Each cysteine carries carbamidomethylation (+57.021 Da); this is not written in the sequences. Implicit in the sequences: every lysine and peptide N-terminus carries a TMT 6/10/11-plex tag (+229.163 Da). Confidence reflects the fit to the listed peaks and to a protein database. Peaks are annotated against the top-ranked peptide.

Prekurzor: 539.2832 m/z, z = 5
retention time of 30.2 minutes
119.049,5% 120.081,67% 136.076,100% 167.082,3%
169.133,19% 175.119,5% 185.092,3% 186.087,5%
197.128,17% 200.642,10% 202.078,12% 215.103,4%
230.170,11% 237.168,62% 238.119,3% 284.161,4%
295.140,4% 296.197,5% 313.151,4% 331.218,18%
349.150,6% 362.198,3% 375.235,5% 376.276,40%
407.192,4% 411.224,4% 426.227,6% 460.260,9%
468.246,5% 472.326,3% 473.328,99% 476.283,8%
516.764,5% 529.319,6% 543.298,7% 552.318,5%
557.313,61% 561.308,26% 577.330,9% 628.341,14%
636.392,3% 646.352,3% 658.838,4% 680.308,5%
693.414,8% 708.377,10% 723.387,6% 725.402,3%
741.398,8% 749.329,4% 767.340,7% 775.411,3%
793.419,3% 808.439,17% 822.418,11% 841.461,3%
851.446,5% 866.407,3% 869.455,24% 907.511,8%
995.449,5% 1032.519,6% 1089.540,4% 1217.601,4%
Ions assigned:
136.08 → imm(Y)
473.33 → y2
237.17 → y2^2
557.31 → b3
376.28 → y1
869.46 → b6
169.13 → int. PV-28
331.22 → b1
808.44 → y5
197.13 → int. PV
230.17 → tag ion
693.41 → y4
741.40 → b5
907.51 → y6
1032.52 → b7
349.15 → int. QYG
529.32 → a3
723.39 → b5-18
468.25 → int. PVVN(deam)G
296.20 → int. PVV
552.32 → y8^2
186.09 → int. GQ
851.45 → b6-18
313.15 → int. PSQ
215.10 → int. VD
411.22 → int. PVVN(deam)
1217.60 → b9
1089.54 → b8
295.14 → int. PSQ-18
284.16 → int. SPV
636.39 → y3
185.09 → int. PS
167.08 → int. PS-18
841.46 → a6
793.42 → y13-18^2
Top candidate: TPEPSQYGQVDASPVVN(deam)GYPK
Certainty: 99%
PTMs: deamidation on N17
Calculated mass: 2691.3798 Da
Mass error: -0.1 ppm
Intensity explained: 69%
Cleavages seen: 14 of 20
From protein: VWA domain-containing protein (EU348_11680, A0A411DND8)
Precursor neutral mass: 2691.380 Da
Order not fixed by the main ion series: P2-E3, P4-S5, V10-S13, P14-V15

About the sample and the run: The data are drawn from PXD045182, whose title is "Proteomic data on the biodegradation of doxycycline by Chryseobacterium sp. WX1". The sample was obtained from Chryseobacterium sp. P567. The sample: strain: WX1; material: cells; time: 24 h; medium: doxycycline degradation medium. Digestion protease: trypsin. Measured on Orbitrap Exploris 480 (HCD).